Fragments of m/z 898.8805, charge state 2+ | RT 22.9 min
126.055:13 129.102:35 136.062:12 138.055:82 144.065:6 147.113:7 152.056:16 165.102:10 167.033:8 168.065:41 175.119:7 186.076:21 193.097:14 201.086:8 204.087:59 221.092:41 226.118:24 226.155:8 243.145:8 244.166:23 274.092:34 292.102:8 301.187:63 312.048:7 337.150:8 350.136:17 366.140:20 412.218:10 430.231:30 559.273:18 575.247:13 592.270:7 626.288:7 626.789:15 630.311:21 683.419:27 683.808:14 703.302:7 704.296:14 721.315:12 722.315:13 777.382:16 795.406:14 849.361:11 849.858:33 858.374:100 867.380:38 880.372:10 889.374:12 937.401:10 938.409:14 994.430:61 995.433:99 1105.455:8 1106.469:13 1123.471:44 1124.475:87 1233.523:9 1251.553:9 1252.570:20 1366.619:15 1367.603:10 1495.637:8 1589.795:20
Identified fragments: 147.113 is y1 +K, 244.166 is y2 +P, 301.187 is y3 +G, 430.231 is y4 +E, 559.273 is y5 +E, 630.311 is y6 +A, 777.382 is y7 +F, 937.401 is y8 +C[+57.0215], 994.430 is y9 +G, 1123.471 is y10 +E, 626.288 is y11^2 +K, 129.102 is y1-18, 226.155 is y2-18, 412.218 is y4-18, 1105.455 is y10-18
Putative IDs:
1) C[+57.0215]AAENKEGC[+57.0215]FAEEGPK (firm, 99%)
Modified residues: carbamidomethylation on C1 and carbamidomethylation on C9
Molecular formula: C73H113N21O28S2
Calculated mass: 1795.7505 Da
Matched intensity: 25%
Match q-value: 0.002
Cleavage: one end was not made by the enzyme
Order taken from the database: C1-N5

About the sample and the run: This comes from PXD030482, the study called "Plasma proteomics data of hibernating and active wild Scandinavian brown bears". The sample originates from Ursus arctos arctos. Sample details: material: blood plasma (EDTA); extract: 50K MWCO filter permeate. For digestion, trypsin was used. Instrument and fragmentation method: Q Exactive HF, HCD.